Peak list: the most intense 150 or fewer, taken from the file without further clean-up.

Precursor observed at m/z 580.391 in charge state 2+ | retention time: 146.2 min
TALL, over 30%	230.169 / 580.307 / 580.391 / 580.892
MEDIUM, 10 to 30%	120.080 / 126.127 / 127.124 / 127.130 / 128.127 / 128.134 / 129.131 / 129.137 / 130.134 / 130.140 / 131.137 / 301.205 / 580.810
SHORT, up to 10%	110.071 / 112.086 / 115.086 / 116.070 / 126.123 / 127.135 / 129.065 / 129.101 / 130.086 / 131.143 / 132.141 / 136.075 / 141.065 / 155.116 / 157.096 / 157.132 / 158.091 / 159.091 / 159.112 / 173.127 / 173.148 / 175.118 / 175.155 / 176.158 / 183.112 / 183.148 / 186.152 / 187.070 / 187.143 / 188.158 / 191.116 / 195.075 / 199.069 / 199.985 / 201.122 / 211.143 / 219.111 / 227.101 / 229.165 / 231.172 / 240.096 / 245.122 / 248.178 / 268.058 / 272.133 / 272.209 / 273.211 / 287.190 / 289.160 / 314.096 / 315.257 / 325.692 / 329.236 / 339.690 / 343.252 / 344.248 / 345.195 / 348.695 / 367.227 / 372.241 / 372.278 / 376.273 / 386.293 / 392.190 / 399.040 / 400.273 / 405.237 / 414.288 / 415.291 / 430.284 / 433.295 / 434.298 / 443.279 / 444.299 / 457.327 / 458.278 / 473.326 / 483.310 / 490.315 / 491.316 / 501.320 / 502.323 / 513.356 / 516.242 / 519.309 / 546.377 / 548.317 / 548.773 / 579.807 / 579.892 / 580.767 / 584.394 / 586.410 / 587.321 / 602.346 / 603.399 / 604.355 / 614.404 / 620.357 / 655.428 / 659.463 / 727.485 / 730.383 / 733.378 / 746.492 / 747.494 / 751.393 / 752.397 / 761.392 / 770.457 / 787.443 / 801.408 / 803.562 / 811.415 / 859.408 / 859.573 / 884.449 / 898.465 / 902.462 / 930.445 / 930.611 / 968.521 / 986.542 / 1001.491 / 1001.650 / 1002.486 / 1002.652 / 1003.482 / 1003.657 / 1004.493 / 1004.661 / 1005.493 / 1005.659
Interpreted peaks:
* 376.27 = y1
* 433.30 = y2
* 546.38 = y3
* 659.46 = y4
* 746.49 = y5
* 859.57 = y6
* 301.21 = b1
* 414.29 = b2
* 501.32 = b3
* 614.40 = b4
* 727.49 = b5
* 483.31 = b3-H2O
* 273.21 = a1
* 386.29 = a2
* 473.33 = a3
* 586.41 = a4
* 580.39 = prec²⁺
* 230.17 = cleaved tag
* 126.12 = tag reporter
* 126.13 = tag reporter
* 127.12 = tag reporter
* 127.13 = tag reporter
* 127.14 = tag reporter
* 128.13 = tag reporter
* 128.13 = tag reporter
* 129.13 = tag reporter
* 129.14 = tag reporter
* 130.13 = tag reporter
* 130.14 = tag reporter
* 131.14 = tag reporter
* 131.14 = tag reporter
* 132.14 = tag reporter M+1
* 231.17 = cleaved tag M+1
* 415.29 = b2 M+1
* 434.30 = y2 M+1
* 502.32 = b3 M+1
* 580.89 = prec²⁺ M+1
* 747.49 = y5 M+1
Candidate: (tmt)-ALSLIGK(tmt), uncertain, 45% or (tmt)-AISILGK(tmt), uncertain, 45%
Neutral mass: 1158.767 Da

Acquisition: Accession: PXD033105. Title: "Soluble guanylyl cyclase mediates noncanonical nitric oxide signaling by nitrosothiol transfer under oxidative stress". The study covers Mus musculus and Rattus norvegicus. The peptides come from proteins digested with trypsin. Data were collected on Q Exactive HF.